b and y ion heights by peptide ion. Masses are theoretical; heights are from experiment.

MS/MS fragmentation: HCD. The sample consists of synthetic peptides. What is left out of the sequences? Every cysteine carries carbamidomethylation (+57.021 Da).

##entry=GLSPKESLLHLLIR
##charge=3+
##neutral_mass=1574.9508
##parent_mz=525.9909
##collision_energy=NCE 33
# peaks
[171.113, 447] b(2)+
[175.119, 214] y(1)+
[258.145, 174] b(3)+
[288.203, 121] y(2)+
[326.219, 750] y(5)++
[355.198, 67] b(4)+
[382.761, 83] y(6)++
[401.287, 536] y(3)+
[439.303, 18] y(7)++
[482.819, 94] y(8)++
[514.371, 1000] y(4)+
[531.801, 246] b(10)++
[547.340, 223] y(9)++
[588.343, 76] b(11)++
[611.388, 420] y(10)++
[644.885, 32] b(12)++
[651.430, 670] y(5)+
[659.914, 800] y(11)++
[699.367, 90] b(7)+
[703.430, 489] y(12)++
[764.514, 179] y(6)+
[812.451, 197] b(8)+
[877.598, 56] y(7)+
[925.535, 222] b(9)+
[964.630, 131] y(8)+
[1062.594, 7] b(10)+
[1093.673, 156] y(9)+
[1221.768, 33] y(10)+
$$$$

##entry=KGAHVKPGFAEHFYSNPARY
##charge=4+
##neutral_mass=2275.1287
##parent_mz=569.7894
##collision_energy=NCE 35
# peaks
[182.081, 414] y(1)+
[186.124, 39] b(2)+
[197.614, 26] b(4)++
[247.148, 148] b(5)++
[253.640, 259] y(4)++
[310.661, 15] y(5)++
[311.195, 172] b(6)++
[338.182, 68] y(2)+
[359.722, 46] b(7)++
[388.232, 12] b(8)++
[394.220, 429] b(4)+
[409.219, 129] y(3)+
[420.560, 240] b(12)+++
[469.582, 74] b(13)+++
[493.288, 622] b(5)+
[497.285, 40] b(10)++
[506.272, 940] y(4)+
[523.937, 47] b(14)+++
[552.592, 156] y(14)+++
[561.806, 630] b(11)++
[577.773, 175] y(9)++
[590.962, 28] b(16)+++
[595.290, 26] y(15)+++
[620.315, 328] y(5)+
[621.383, 121] b(6)+
[630.336, 885] b(12)++
[642.294, 27] y(10)++
[673.999, 31] y(17)+++
[677.812, 47] y(11)++
[703.870, 171] b(13)++
[707.347, 1000] y(6)+
[716.685, 86] y(19)+++
[751.347, 74] y(12)++
[779.857, 189] y(13)++
[785.402, 29] b(14)++
[828.384, 547] y(14)++
[870.410, 621] y(7)+
[892.431, 85] y(15)++
[993.563, 17] b(10)+
[1017.479, 291] y(8)+
[1122.605, 36] b(11)+
[1154.538, 102] y(9)+
[1283.580, 20] y(10)+
$$$$

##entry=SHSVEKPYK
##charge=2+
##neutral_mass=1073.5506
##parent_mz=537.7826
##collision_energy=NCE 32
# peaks
[147.113, 675] y(1)+
[225.098, 1000] b(2)+
[312.130, 121] b(3)+
[407.229, 554] y(3)+
[494.267, 249] y(8)++
[535.324, 169] y(4)+
[763.435, 296] y(6)+
[850.467, 998] y(7)+
$$$$

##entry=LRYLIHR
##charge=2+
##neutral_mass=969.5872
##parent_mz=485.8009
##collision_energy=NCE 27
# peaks
[175.119, 1000] y(1)+
[270.192, 84] b(2)+
[312.178, 54] y(2)+
[398.745, 156] b(6)++
[538.346, 86] y(4)+
[659.424, 179] b(5)+
[701.409, 483] y(5)+
[796.483, 874] b(6)+
$$$$

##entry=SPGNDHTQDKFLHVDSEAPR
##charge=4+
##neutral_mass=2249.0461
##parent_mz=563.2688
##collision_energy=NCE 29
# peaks
[185.092, 168] b(2)+
[343.209, 93] y(3)+
[455.723, 148] y(8)++
[471.183, 52] b(5)+
[472.251, 72] y(4)+
[514.595, 58] y(13)+++
[526.255, 98] b(14)+++
[548.278, 95] y(14)+++
[559.283, 414] y(5)+
[564.597, 49] b(15)+++
[585.799, 81] y(10)++
[593.964, 121] y(15)+++
[632.306, 81] y(16)+++
[649.846, 93] y(11)++
[670.321, 124] y(17)+++
[674.310, 485] y(6)+
[689.328, 1000] y(18)+++
[707.360, 160] y(12)++
[721.679, 271] y(19)+++
[771.389, 78] y(13)++
[773.379, 271] y(7)+
[788.879, 55] b(14)++
[821.913, 74] y(14)++
[910.438, 79] y(8)+
$$$$